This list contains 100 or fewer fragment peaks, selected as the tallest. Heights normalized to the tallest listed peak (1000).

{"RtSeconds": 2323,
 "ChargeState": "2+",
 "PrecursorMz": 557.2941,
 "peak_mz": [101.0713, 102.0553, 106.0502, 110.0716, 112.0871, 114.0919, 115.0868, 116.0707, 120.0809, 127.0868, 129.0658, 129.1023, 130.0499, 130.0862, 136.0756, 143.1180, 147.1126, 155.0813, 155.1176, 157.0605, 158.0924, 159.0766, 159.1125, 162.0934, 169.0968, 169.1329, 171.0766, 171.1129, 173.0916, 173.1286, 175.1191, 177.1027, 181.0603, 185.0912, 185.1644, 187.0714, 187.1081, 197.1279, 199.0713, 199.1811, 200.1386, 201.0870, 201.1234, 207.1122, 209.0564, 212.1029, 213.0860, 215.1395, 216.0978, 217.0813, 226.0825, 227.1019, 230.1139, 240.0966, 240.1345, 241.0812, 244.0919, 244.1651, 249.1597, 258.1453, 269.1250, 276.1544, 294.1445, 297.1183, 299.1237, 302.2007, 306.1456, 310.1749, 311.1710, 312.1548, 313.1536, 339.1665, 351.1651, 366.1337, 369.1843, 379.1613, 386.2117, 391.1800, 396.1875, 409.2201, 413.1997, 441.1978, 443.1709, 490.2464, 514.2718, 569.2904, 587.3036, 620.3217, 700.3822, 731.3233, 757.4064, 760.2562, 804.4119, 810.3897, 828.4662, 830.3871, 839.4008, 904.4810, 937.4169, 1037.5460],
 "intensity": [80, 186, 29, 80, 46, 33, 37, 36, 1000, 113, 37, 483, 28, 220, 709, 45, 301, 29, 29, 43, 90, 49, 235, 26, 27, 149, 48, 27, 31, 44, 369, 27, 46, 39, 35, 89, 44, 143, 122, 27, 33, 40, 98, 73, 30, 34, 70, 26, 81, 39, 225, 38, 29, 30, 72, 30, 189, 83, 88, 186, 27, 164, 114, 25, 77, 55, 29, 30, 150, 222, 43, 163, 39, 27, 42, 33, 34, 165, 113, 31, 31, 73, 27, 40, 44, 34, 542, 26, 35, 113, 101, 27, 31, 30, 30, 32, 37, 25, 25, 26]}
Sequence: ENLGLPVDEK, 99%
Mods: none | Molecular formula: C48H80N12O18 | Mass error: +2.1 ppm | Share of listed intensity explained: 37% | Cleavages seen: 8 of 9 | Source protein: Transketolase (PTTT1_LOCUS46362, A0A8J9SVE5) | Location: 293-302 | Species: Phaeodactylum tricornutum
Assigned peaks: y1 +K = 147.11 | y2 +E = 276.15 | y3 +D = 391.18 | y4 +V = 490.25 | y5 +P = 587.30 | y6 +L = 700.38 | y7 +G = 757.41 | b2 +EN = 244.09 | y1-H2O = 129.10 | y1-NH3 = 130.09 | y2-H2O = 258.15 | y5-H2O = 569.29 | b2-H2O = 226.08 | b3-H2O = 339.17 | b4-H2O = 396.19 | a1 = 102.06 | a2 = 216.10 | int PVD = 312.15 | int PVDE = 441.20

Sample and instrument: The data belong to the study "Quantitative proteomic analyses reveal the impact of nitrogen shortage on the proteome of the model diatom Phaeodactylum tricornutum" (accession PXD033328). Organism: Phaeodactylum tricornutum. The digesting enzyme was trypsin. Instrument: Q Exactive HF, HCD.